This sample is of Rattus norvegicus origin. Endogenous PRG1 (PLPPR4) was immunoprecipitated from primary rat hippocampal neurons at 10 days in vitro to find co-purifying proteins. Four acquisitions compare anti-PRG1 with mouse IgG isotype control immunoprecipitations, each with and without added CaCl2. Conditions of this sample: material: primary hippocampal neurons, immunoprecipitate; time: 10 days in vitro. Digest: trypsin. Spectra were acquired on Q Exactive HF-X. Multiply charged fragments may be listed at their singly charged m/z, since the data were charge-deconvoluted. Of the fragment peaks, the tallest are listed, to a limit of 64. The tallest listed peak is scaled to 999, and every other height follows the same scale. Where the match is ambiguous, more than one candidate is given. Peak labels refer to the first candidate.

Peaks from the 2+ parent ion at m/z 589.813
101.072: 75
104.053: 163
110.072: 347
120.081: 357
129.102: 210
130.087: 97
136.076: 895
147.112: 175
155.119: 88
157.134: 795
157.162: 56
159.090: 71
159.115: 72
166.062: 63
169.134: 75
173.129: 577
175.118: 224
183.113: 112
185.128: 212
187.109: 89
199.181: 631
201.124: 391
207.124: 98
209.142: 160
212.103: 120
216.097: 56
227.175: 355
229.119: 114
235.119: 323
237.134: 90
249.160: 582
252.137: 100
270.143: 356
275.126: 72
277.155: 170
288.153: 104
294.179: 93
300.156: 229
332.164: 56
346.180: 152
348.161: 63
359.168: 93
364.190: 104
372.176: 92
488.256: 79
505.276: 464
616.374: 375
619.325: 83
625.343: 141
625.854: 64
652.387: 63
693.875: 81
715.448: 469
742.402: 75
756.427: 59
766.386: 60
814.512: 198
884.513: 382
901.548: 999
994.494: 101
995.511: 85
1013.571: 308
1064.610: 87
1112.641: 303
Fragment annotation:
mz,ion
120.08,imm(F)
129.10,y(1)-H2O
130.09,y(1)-NH3
147.11,y(1)
157.13,a(2)
185.13,b(2)
277.16,y(2)-NH3
294.18,y(2)
300.16,b(3)
359.17,FNP internal
488.26,y(4)-NH3
505.28,y(4)
619.33,y(5)
766.39,y(6)
994.49,y(8)
Top hit: AIDLFNPNFK (almost certain, 99%)
Modified residues: none; Elemental formula: C56H83N13O15; Calculated mass: 1177.6132 Da; Bonds covered: 7 of 9; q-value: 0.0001; From protein: Small ribosomal subunit protein mS23 (Mrps23, D3ZIN7); Species: Rattus norvegicus; Measured neutral mass: 1177.611 Da; Order not fixed by the main ion series: A1-I2, P7-N8